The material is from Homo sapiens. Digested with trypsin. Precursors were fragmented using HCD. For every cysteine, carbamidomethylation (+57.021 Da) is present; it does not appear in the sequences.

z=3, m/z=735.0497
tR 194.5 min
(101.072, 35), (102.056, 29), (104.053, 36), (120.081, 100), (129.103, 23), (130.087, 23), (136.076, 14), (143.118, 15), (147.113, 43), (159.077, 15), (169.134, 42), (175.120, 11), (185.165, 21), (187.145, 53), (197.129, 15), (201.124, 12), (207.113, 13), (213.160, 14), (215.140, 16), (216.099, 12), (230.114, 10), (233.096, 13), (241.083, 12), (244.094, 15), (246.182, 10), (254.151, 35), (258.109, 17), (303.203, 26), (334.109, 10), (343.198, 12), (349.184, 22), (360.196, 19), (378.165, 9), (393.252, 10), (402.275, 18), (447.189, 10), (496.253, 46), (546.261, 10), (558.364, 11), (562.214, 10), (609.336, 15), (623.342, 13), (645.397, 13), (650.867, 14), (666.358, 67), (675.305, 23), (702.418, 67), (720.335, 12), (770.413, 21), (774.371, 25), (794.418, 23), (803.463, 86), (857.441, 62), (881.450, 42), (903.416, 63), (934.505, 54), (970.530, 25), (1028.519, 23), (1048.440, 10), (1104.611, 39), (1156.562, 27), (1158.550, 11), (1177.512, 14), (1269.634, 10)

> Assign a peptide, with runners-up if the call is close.
VIM(ox)GEEVEPVGLMTGSGVVGVK
Certainty: very high, 99%

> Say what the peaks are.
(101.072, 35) [none], (102.056, 29) [imm. E], (104.053, 36) [imm. M], (120.081, 100) [none], (129.103, 23) [y1-H2O], (130.087, 23) [y1-NH3], (136.076, 14) [none], (143.118, 15) [none], (147.113, 43) [y1], (159.077, 15) [internal TG], (169.134, 42) [internal PV-CO], (175.120, 11) [none], (185.165, 21) [a2], (187.145, 53) [none], (197.129, 15) [internal PV], (201.124, 12) [none], (207.113, 13) [none], (213.160, 14) [b2], (215.140, 16) [none], (216.099, 12) [none], (230.114, 10) [none], (233.096, 13) [internal MT], (241.083, 12) [none], (244.094, 15) [none], (246.182, 10) [y2], (254.151, 35) [internal PVG], (258.109, 17) [none], (303.203, 26) [y3], (334.109, 10) [internal M(ox)GE], (343.198, 12) [y8-NH3 2+], (349.184, 22) [none], (360.196, 19) [b3], (378.165, 9) [none], (393.252, 10) [none], (402.275, 18) [y4], (447.189, 10) [internal IM(ox)GE], (496.253, 46) [none], (546.261, 10) [b5], (558.364, 11) [y6], (562.214, 10) [none], (609.336, 15) [none], (623.342, 13) [none], (645.397, 13) [y7], (650.867, 14) [y14 2+], (666.358, 67) [none], (675.305, 23) [b6], (702.418, 67) [y8], (720.335, 12) [none], (770.413, 21) [none], (774.371, 25) [b7], (794.418, 23) [none], (803.463, 86) [y9], (857.441, 62) [none], (881.450, 42) [none], (903.416, 63) [b8], (934.505, 54) [y10], (970.530, 25) [none], (1028.519, 23) [none], (1048.440, 10) [none], (1104.611, 39) [y12], (1156.562, 27) [b11], (1158.550, 11) [none], (1177.512, 14) [none], (1269.634, 10) [b12]

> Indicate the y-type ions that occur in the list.
y1, y2, y3, y4, y6, y7, y8, y9, y10, y12 and y14.

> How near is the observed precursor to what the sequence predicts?
The expected m/z is 735.0498, making the error -0.1 ppm.

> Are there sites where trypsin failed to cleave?
Zero missed sites.